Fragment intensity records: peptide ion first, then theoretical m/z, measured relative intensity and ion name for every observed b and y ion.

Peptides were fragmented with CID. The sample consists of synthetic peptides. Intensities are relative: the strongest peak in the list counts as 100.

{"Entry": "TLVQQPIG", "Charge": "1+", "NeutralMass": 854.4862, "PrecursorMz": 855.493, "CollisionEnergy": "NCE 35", "mz": [570.325,780.461,542.293,414.235,442.266,641.362,667.377,286.176,314.207], "int": [100.0,45.0,16.0,9.0,9.0,9.0,6.0,3.0,2.0], "label": ["b5+","b7+","y5+","y4+","b4+","y6+","b6+","y3+","b3+"]}

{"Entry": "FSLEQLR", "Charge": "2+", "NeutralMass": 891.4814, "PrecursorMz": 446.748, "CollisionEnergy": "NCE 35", "mz": [658.388,545.304,329.698,235.108,416.262,745.420,288.203,477.234,175.119,718.377,348.192,605.293,373.214], "int": [100.0,47.0,41.0,39.0,25.0,19.0,10.0,8.0,6.0,4.0,3.0,3.0,2.0], "label": ["y5+","y4+","y5++","b2+","y3+","y6+","y2+","b4+","y1+","b6+","b3+","b5+","y6++"]}

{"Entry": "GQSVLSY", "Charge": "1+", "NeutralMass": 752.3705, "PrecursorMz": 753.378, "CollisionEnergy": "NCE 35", "mz": [572.304,485.272,372.188,382.197,481.266,568.298,269.113,273.119], "int": [100.0,95.6,33.8,19.1,13.2,8.8,5.9,5.9], "label": ["b6+","b5+","b4+","y3+","y4+","y5+","y2+","b3+"]}

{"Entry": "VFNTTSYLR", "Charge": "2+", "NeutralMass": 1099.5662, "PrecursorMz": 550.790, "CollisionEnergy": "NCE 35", "mz": [854.437,639.346,247.144,538.298,740.394,451.266,462.235,361.187,501.256,288.203,427.722,563.282,926.462,650.314,1001.505,175.119,813.378], "int": [100.0,30.0,27.0,27.0,25.0,13.0,13.0,10.0,8.0,5.0,5.0,5.0,4.0,3.0,3.0,2.0,2.0], "label": ["y7+","y5+","b2+","y4+","y6+","y3+","b4+","b3+","y8++","y2+","y7++","b5+","b8+","b6+","y8+","y1+","b7+"]}

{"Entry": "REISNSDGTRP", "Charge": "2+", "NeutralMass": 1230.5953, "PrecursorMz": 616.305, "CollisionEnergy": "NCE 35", "mz": [430.241,802.369,558.773,545.268,538.254,946.459,600.310,960.438,272.172,399.235,486.267,859.390,1075.501,286.151,373.675,687.342], "int": [100.0,90.0,36.0,8.0,6.0,4.0,3.0,3.0,2.0,2.0,2.0,2.0,2.0,1.0,1.0,1.0], "label": ["y4+","b7+","b10++","y5+","y10++","y9+","b5+","b9+","y2+","b3+","b4+","b8+","y10+","b2+","y7++","b6+"]}

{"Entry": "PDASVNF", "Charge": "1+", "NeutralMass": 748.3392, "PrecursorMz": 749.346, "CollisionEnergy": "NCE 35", "mz": [470.225,584.267,284.124,371.156,213.087,537.267,280.129,466.230,379.198,652.294], "int": [100.0,92.6,89.7,36.8,20.6,16.2,13.2,8.8,7.4,2.9], "label": ["b5+","b6+","b3+","b4+","b2+","y5+","y2+","y4+","y3+","y6+"]}

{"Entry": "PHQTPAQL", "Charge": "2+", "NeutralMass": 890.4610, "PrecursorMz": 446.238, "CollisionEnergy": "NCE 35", "mz": [380.690,428.250,464.225,632.315,760.374,363.178,235.119,260.160,316.661,529.298,132.102,331.198,657.357,397.711,561.278], "int": [100.0,83.0,38.0,17.0,13.0,11.0,9.0,9.0,9.0,5.0,2.0,2.0,2.0,1.0,1.0], "label": ["b7++","y4+","b4+","b6+","b7+","b3+","b2+","y2+","b6++","y5+","y1+","y3+","y6+","y7++","b5+"]}

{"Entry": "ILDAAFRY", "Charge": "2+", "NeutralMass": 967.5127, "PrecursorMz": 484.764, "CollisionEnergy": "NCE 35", "mz": [742.352,227.175,556.288,627.325,342.202,787.446,371.680,413.239,394.227,182.081,338.182,855.436,631.345,428.222], "int": [100.0,32.0,21.0,14.0,13.0,11.0,10.0,10.0,7.0,6.0,6.0,5.0,3.0,2.0], "label": ["y6+","b2+","y4+","y5+","b3+","b7+","y6++","b4+","b7++","y1+","y2+","y7+","b6+","y7++"]}